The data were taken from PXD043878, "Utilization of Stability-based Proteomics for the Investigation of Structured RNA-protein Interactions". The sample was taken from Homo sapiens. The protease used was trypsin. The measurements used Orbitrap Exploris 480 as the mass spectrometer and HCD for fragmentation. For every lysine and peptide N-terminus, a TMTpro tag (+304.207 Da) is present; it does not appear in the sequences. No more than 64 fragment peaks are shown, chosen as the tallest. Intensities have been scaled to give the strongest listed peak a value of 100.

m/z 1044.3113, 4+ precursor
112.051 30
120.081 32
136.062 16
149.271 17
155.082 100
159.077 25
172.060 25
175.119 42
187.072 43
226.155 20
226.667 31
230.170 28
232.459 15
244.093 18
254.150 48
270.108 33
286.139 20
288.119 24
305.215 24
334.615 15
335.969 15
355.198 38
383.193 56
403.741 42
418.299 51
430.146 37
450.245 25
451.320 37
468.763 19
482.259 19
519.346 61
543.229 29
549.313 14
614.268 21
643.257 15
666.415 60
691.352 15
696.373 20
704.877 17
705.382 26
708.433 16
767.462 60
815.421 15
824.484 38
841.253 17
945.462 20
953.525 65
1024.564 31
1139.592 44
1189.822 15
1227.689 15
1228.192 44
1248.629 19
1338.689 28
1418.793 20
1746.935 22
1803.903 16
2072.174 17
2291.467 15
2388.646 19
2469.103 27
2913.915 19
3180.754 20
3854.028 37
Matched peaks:
* 175.119 = y1
* 450.245 = y3
* 549.313 = y4
* 815.421 = y6
* 1746.935 = y11
* 2072.174 = y14
* 1227.689 = y18^2
* 1418.793 = y22^2
* 418.299 = b1
* 519.346 = b2
* 666.415 = b3
* 767.462 = b4
* 824.484 = b5
* 953.525 = b6
* 1024.564 = b7
* 1139.592 = b8
* 1338.689 = b10
* 3854.028 = b30-H2O
* 254.150 = internal PGV
* 270.108 = internal PGD
* 286.139 = internal GVE
* 288.119 = internal TGE
* 383.193 = internal PGVE
* 482.259 = internal PGDIV
* 120.081 = F immonium
* 305.215 = intact tag
Top candidate: ITFTGEADQAPGVEPGDIVLLLQEKEHEVFQR - confident
Formula: C175[13C]14H299N43[15N]4O58; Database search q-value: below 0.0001; Protein: DnaJ homolog subfamily A member 2 (DNAJA2, O60884); Residues: 231-262; Observed mass: 4173.216 Da; Stretches of unproven order: Q9-A10, P11-E14, P15-I18, V19-L21, L22-E26, H27-E28, F30-Q31